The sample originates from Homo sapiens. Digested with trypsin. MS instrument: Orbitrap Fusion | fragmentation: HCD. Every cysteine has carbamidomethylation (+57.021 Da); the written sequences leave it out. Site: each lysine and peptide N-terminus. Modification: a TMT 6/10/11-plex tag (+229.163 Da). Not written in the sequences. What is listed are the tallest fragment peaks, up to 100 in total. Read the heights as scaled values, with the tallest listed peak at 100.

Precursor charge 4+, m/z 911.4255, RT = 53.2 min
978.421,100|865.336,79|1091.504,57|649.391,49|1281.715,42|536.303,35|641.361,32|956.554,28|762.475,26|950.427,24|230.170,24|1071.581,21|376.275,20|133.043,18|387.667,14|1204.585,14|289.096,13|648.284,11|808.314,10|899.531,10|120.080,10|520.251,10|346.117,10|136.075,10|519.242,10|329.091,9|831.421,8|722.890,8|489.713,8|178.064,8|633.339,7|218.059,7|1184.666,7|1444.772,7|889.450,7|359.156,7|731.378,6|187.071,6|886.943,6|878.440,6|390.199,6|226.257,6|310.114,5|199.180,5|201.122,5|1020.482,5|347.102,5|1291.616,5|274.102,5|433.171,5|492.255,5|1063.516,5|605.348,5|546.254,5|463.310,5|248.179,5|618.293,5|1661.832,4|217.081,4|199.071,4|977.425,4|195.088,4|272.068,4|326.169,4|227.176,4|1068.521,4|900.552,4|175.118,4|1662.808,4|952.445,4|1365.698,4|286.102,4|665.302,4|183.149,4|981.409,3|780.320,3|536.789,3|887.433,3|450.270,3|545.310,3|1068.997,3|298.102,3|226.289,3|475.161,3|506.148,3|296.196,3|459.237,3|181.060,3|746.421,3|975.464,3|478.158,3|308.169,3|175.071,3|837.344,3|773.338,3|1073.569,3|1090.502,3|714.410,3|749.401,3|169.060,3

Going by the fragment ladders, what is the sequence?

Precursor neutral mass is 3641.673 Da (m/z 911.4255, charge state 4+).

The y series goes from the C-terminus, and its starting value is water plus a proton (19.018):
y1 376.275: +357.257 = K(+229.16)
y2 536.303: +160.028 = C(+57.02)
y3 649.391: +113.088 = L/I
y4 762.475: +113.084 = L/I
y5 899.531: +137.056 = H
y6 956.554: +57.023 = G
y7 1071.581: +115.027 = D
y8 1184.666: +113.085 = L/I
y9 1281.715: +97.049 = P
y10 1444.772: +163.057 = Y
y12 1661.832: +217.060 = a mass that would fit C(+57.02) + G
From: last y ion; to: whole peptide (MH+); difference: 1980.85 = a gap of unknown composition

b ions: N-terminus first, starting mass one proton (1.007):
b1 390.199: +389.192 = C(+57.02) with the terminal +229.16
b2 519.242: +129.043 = E
b3 648.284: +129.042 = E
b4 808.314: +160.030 = C(+57.02)
b5 865.336: +57.022 = G
b6 978.421: +113.085 = L/I
b7 1091.504: +113.083 = L/I
b8 1204.585: +113.081 = L/I
b9 1291.616: +87.031 = S

From b 1291.616, y 1661.832 and the neutral mass: 690.24 = a gap of unknown composition

Combined: CEECGLLLS(690.24 Da)(217.060 Da)YPLDGHLLCK. These steps give only the mass of each gap. Leu and Ile weigh the same, so both are written L.

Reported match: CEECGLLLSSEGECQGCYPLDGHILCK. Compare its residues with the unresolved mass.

The gap of 690.24 is SEGEC(cam)Q, calculated 690.228.
The gap of 217.060 is GC(cam), calculated 217.052.
Its calculated mass is 3641.670 Da, and the precursor gives 3641.673.

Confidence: firm
Fragment ions:
imm. C(cam)	133.043
imm. Y	136.075
int EG-18	169.060
int SS	175.071
int EG	187.071
int GH	195.088
int SE-18	199.071
int LL-28	199.180
int LS	201.122
int SE	217.081
int CG	218.059
int LL	227.176
tag ion	230.170
int SEG	274.102
int CQ	289.096
int GHI	308.169
int DGH	310.114
int PLD	326.169
int ECG-18	329.091
int CQG	346.117
int ECG	347.102
y1	376.275
b1	390.199
y5^2	450.270
int GECQ	475.161
int CQGC	506.148
b2	519.242
int PLDGH	520.251
y2	536.303
y9^2	641.361
b3	648.284
y3	649.391
y10^2	722.890
y4	762.475
a4	780.320
b4	808.314
y12^2	831.421
a5	837.344
b5	865.336
y13-17^2	886.943
y5	899.531
a6	950.427
y6	956.554
y14^2	975.464
b6	978.421
a7	1063.516
y7	1071.581
b7	1091.504
y8	1184.666
b8	1204.585
y9	1281.715
b9	1291.616
y10	1444.772
y12	1661.832